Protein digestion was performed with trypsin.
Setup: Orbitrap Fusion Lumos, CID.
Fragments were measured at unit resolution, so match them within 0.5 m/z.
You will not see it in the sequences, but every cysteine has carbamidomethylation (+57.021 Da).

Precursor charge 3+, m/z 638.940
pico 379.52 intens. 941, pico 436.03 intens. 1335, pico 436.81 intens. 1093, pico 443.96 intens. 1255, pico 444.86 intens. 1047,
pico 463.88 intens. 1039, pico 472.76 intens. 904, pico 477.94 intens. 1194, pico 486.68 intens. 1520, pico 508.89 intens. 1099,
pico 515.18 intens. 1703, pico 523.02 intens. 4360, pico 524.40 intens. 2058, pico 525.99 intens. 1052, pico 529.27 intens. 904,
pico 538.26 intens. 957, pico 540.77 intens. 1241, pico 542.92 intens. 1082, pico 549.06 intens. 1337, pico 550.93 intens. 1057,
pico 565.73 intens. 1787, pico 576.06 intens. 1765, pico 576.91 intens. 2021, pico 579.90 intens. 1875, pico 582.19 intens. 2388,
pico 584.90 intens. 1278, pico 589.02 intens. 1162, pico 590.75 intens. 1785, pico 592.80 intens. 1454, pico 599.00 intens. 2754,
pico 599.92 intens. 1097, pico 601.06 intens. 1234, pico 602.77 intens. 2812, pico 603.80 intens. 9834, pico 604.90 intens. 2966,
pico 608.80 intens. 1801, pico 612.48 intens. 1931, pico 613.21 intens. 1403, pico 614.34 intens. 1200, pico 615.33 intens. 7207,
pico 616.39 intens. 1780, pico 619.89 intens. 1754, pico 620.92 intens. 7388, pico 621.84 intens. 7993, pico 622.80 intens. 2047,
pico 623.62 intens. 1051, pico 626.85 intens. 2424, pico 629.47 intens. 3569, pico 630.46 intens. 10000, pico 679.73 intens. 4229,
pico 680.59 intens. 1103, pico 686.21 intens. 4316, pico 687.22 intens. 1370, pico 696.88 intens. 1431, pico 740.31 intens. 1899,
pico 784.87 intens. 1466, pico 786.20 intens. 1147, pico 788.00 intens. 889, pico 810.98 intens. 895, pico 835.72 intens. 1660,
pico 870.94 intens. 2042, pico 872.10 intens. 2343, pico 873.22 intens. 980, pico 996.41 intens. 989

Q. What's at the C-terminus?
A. Arginine [R].

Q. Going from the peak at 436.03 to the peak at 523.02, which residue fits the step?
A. The residue matching the gap of 86.99 is serine (S), residue mass 87.03.

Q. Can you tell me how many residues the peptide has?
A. Residue count: 15.

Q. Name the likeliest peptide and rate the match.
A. HEVYQEWADAYSCTR
Assignment confidence: 99%
Runners-up: nothing close

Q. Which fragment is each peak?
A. 436.03: y3, 523.02: y4, 686.21: y5, 872.10: y7, 629.47: y10^2+, 786.20: b6, 486.68: b7^2+, 579.90: b9^2+, 615.33: b10^2+, 696.88: b11^2+, 740.31: b12^2+, 870.94: b14^2+, 687.22: y5 iso1, 873.22: y7 iso1

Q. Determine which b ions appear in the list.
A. b6, b7, b9, b10, b11, b12 and b14.

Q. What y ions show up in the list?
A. y3, y4, y5, y7 and y10.